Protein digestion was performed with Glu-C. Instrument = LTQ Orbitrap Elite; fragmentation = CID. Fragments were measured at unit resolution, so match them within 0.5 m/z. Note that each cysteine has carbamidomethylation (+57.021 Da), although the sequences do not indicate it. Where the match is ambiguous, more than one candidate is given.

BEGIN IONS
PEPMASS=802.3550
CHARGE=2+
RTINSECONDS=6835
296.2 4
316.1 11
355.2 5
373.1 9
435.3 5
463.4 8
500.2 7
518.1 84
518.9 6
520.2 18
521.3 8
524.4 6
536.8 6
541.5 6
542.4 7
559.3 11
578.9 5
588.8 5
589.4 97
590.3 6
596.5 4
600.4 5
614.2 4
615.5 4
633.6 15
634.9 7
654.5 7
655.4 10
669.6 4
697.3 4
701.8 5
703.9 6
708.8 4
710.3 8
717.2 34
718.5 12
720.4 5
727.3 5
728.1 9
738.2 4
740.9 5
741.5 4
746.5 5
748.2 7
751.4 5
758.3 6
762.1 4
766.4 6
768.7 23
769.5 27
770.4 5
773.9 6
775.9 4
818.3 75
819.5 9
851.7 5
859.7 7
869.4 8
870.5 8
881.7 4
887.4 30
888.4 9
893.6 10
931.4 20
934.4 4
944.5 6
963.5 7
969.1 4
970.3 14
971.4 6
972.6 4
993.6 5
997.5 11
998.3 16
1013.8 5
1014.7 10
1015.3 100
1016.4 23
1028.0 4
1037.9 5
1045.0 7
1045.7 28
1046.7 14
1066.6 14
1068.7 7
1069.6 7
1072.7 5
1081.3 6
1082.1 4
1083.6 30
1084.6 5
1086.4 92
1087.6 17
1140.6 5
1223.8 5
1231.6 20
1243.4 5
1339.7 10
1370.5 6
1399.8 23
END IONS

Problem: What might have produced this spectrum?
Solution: GDAEWNITGAAPSEW
Confidence: 99%

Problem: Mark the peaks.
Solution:
ion	m/z
y2-H2O	316.1
b4-H2O	355.2
b4	373.1
y4-H2O	500.2
y4	518.1
b5	559.3
y5	589.4
y5 isotope	590.3
b6-H2O	655.4
y7	717.2
y8	818.3
y8 isotope	819.5
b8-H2O	869.4
b8	887.4
b8 isotope	888.4
y9	931.4
b9	944.5
b10-H2O	997.5
b10-NH3	998.3
b10	1015.3
b10 isotope	1016.4
y10	1045.7
y10 isotope	1046.7
b11	1086.4
y11	1231.6
b14	1399.8

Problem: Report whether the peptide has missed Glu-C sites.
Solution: Yes, 2; the enzyme did not cut after E4 and E14.